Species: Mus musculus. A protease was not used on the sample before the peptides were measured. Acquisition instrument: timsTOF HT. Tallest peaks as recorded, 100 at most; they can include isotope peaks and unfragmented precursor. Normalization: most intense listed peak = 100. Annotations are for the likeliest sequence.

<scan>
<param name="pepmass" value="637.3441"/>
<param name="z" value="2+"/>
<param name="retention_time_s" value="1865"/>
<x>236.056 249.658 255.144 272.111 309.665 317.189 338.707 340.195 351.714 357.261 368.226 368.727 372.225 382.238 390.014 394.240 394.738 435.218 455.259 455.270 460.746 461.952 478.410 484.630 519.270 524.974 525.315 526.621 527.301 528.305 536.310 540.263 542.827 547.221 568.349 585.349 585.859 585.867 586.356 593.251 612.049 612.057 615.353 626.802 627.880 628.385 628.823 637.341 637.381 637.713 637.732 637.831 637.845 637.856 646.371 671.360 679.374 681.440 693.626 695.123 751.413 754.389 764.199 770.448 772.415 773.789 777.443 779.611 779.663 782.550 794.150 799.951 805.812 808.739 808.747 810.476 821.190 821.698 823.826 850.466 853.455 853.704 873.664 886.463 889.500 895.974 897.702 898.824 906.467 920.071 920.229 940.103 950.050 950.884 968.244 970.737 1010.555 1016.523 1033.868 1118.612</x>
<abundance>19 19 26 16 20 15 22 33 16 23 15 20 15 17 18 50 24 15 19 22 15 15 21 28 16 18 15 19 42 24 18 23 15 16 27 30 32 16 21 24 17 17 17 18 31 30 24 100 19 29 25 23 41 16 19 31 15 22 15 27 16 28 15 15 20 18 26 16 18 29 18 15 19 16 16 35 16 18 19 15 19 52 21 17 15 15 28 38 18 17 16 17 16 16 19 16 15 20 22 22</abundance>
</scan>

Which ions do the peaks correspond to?
y(2) +VH (255.14), y(3) +L (368.23), y(4) +S (455.26), y(5) +L (568.35), y(6) +I (681.44), y(7) +E (810.48), y(9)++ +KD (527.30), b(5) (593.25), b(8) +ILS (906.47), b(10) +LV (1118.61), precursor-NH3++ (628.82), precursor++ (637.34)

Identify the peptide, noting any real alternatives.
GYKDEILSLVH
Assignment confidence: 99%

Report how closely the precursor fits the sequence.
A theoretical m/z of 637.3430 puts the error at +1.8 ppm.

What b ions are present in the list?
b5, b8 and b10.

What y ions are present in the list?
y2, y3, y4, y5, y6, y7 and y9.